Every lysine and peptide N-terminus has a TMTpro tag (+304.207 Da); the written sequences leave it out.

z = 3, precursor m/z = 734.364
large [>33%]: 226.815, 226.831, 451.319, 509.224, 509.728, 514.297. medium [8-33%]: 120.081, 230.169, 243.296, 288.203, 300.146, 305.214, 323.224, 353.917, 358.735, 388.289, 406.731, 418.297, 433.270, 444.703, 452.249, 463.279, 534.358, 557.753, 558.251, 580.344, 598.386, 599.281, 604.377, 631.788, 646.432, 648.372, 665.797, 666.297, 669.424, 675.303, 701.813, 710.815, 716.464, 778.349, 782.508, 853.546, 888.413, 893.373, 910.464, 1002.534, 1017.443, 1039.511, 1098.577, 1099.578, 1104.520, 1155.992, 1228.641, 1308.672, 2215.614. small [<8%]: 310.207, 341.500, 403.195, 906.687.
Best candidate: M[Oxidation]M[Oxidation]LFDEPTSALDPELR
Est. probability: 0.90
Next best: n/a
Calculated mass: 2200.0716 Da; Backbone bonds with an ion: 5 of 15; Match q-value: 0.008; Order taken from the database: L3-E6, P7-D12, P13-E14, L15-R16
Fragment annotation: 288.203 y2, 514.297 y4, 1098.577 y10, 452.249 b1, 599.281 b2, 648.372 b3-CH4SO, 910.464 b5-CH4SO, 1039.511 b6-CH4SO, 120.081 imm. F, 305.214 whole tag, 1099.578 y10 M+1

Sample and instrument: Digestion protease: trypsin. The spectra were recorded on Orbitrap Fusion Lumos.